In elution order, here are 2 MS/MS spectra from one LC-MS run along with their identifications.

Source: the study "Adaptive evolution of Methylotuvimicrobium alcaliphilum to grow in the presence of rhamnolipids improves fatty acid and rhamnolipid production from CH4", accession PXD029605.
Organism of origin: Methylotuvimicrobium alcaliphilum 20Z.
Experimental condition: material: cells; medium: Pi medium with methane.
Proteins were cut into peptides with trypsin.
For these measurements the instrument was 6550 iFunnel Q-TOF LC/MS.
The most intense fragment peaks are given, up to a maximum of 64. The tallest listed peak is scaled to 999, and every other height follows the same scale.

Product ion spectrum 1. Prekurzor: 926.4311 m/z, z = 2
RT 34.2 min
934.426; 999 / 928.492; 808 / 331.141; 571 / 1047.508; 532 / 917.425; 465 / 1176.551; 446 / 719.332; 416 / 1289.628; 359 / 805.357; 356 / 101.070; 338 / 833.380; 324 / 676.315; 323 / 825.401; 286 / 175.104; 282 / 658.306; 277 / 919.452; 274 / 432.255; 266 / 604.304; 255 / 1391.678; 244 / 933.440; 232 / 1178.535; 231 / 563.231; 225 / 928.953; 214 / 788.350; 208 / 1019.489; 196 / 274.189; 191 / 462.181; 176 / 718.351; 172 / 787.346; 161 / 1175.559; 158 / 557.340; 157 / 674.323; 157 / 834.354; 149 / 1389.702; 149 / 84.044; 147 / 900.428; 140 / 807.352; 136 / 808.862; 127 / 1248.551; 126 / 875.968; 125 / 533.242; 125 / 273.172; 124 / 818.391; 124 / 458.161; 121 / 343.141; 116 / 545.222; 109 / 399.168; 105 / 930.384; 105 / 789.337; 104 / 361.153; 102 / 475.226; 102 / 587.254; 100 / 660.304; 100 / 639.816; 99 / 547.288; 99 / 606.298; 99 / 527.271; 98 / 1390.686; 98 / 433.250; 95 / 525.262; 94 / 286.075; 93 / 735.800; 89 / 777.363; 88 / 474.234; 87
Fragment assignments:
  84.044 E-H2O immonium
  101.070 Q immonium
  274.189 y2
  331.141 b3
  343.141 int. QMT-H2O
  361.153 int. QMT
  432.255 y4
  462.181 b4
  545.222 b5-H2O
  547.288 y5
  563.231 b5
  604.304 y6
  658.306 b6-H2O
  676.315 b6
  719.332 y7
  777.363 a7
  787.346 b7-H2O
  805.357 b7
  825.401 y15²⁺
  833.380 y8
  900.428 b8-H2O
  917.425 p-H2O²⁺
  934.426 y9
  1019.489 b9
  1047.508 y10
  1176.551 y11
  1248.551 b11
  1289.628 y12
  1390.686 y13
Proposed peptide: AMQMTLEITNN(deam)GDSAVR
Conf.: fairly confident
Runners-up: AMQMTLEITN(deam)NGDSAVR, doubtful
The site of the modification is ambiguous.

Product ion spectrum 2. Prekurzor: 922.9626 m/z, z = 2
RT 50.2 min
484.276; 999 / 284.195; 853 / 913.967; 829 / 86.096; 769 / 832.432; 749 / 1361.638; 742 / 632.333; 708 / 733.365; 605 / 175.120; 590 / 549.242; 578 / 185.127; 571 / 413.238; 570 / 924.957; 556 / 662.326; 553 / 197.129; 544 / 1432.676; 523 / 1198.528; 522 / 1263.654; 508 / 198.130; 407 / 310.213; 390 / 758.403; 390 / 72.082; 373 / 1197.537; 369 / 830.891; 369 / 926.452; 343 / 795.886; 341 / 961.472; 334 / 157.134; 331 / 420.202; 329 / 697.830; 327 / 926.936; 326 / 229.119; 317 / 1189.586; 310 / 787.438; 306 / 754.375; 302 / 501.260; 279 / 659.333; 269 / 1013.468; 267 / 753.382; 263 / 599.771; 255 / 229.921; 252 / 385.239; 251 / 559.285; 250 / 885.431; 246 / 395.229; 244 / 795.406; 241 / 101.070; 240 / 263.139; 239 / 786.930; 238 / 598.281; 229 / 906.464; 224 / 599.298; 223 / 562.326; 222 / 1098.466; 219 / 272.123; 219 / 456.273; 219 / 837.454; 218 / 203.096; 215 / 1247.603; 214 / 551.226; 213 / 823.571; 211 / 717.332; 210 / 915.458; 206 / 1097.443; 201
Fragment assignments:
  72.082 V immonium
  86.096 L/I immonium
  157.134 a2
  175.120 y1
  185.127 b2
  229.119 int. VE
  284.195 b3
  395.229 b4-H2O
  413.238 b4
  420.202 y3
  484.276 b5
  549.242 y4
  599.298 b6
  662.326 y5
  733.365 y6
  830.891 y15²⁺
  832.432 y7
  961.472 y8
  1013.468 b10
  1189.586 y10
  1361.638 y12
  1432.676 y13
Proposed peptide: ALVEAN(deam)GDLEVAIENMR
Conf.: fairly confident
Runners-up: -